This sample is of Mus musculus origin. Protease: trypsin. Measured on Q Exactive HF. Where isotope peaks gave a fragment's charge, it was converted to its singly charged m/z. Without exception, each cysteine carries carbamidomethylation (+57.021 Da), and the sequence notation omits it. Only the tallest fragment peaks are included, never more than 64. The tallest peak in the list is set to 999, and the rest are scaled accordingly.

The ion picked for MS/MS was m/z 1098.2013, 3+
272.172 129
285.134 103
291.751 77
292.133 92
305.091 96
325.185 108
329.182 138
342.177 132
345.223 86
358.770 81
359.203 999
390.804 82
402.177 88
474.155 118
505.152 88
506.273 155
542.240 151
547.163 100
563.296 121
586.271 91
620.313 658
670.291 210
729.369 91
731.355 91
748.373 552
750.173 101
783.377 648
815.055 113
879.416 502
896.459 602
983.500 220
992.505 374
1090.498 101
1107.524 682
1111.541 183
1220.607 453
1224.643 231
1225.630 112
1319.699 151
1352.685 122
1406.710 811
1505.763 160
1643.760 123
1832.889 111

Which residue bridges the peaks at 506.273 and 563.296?
Subtraction gives 57.023, which matches the residue mass of glycine (G) (57.021).

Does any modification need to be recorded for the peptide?
Modifications to report: none.

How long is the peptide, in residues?
The peptide is 30 residues long.

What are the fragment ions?
b2 285.134; CSG internal 305.091; LSQ internal 329.182; y3-NH3 342.177; y3 359.203; LQC internal 402.177; y4 506.273; b5 542.240; y5 563.296; y6 620.313; b6 670.291; y7-NH3 731.355; y7 748.373; b7 783.377; y8 879.416; b8 896.459; b9 983.500; y9 992.505; y10-NH3 1090.498; y10 1107.524; b10 1111.541; y11 1220.607; b11 1224.643; y12 1319.699; b12 1352.685; y13 1406.710; y14 1505.763

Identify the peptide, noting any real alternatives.
HFEGAQILSQLQCSGMVSVLDLMQGGFPSR
Est. probability: 99%

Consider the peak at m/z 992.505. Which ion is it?
The peak at m/z 992.505 belongs to y9, i.e. the last 9 residues (LMQGGFPSR), charge 1+.

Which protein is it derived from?
Unconventional myosin-VI (Myo6, Q64331), residues 679 to 708.